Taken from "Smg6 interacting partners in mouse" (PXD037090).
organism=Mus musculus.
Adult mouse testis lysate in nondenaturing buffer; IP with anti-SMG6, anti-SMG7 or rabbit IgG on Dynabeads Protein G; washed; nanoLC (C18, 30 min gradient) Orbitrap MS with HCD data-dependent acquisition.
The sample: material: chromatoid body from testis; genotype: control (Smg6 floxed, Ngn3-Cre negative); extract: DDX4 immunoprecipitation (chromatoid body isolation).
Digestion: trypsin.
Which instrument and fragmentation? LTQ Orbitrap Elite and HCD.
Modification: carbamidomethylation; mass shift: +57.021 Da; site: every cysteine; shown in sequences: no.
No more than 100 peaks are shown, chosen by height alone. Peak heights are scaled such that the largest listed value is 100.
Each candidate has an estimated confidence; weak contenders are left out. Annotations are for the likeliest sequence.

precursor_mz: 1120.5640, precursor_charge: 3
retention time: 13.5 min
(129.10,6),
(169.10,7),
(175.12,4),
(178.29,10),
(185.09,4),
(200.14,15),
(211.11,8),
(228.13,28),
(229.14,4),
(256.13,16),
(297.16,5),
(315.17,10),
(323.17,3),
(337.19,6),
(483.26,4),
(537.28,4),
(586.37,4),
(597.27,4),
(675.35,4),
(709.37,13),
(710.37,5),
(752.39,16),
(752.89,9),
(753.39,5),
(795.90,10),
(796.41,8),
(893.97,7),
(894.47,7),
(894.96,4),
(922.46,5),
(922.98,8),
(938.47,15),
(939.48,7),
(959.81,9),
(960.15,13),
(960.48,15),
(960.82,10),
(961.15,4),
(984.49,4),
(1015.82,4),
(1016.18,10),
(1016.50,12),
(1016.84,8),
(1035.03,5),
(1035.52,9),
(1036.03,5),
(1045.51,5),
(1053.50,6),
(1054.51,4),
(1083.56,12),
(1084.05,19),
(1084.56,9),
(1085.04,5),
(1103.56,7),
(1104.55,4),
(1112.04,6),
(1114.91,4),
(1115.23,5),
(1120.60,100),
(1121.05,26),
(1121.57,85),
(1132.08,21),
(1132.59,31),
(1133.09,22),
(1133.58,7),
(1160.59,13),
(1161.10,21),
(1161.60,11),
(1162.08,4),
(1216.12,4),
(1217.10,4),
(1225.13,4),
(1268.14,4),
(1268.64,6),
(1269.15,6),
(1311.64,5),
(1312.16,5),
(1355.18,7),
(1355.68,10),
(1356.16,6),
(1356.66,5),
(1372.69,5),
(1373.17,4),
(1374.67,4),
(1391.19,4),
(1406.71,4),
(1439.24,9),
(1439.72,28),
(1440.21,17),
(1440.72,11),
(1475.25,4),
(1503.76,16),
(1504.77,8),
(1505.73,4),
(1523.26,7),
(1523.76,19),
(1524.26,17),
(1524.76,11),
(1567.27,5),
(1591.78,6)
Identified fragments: 175.12: y1, 709.37: y7, 938.47: y10, 1053.50: y11, 675.35: y14^2, 1406.71: y15, 1503.76: y16, 752.39: y16^2, 795.90: y17^2, 893.97: y19^2, 922.46: y20^2, 1035.03: y22^2, 1083.56: y23^2, 1132.08: y24^2, 1160.59: y25^2, 1268.14: y27^2, 1311.64: y28^2, 1355.18: y29^2, 1523.26: y33^2, 228.13: b2, 315.17: b3, 483.26: b5, 537.28: y5-H2O, 1216.12: y26-NH3^2, 211.11: b2-NH3, 297.16: b3-H2O, 200.14: a2, 169.10: int PA, 185.09: int SP, 256.13: int SPA, 323.17: int PPQ, 337.19: int PAPA, 229.14: b2 iso1, 710.37: y7 iso1, 752.89: y16^2 iso1, 753.39: y16^2 iso2, 796.41: y17^2 iso1, 894.47: y19^2 iso1, 894.96: y19^2 iso2, 939.48: y10 iso1, 1035.52: y22^2 iso1, 1036.03: y22^2 iso2, 1054.51: y11 iso1, 1084.05: y23^2 iso1, 1084.56: y23^2 iso2, 1132.59: y24^2 iso1, 1133.09: y24^2 iso2, 1133.58: y24^2 iso3, 1161.10: y25^2 iso1, 1161.60: y25^2 iso2, 1268.64: y27^2 iso1, 1269.15: y27^2 iso2, 1355.68: y29^2 iso1, 1504.77: y16 iso1, 1523.76: y33^2 iso1, 1524.26: y33^2 iso2, 1524.76: y33^2 iso3
Proposed sequence: NLSPAPASSSQGPPPQGPVSPGPAKDASAPGGPPER
Match probability: 0.99
Calculated monoisotopic mass: 3358.6542 Da | Bond coverage: 20 of 35 | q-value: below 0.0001 | Measured neutral mass: 3358.670 Da | Order taken from the database: N1-L2, P4-A5, P6-A7, S10-Q11, P15-Q16, P18-V19, P23-K25, A27-A29, P30-E35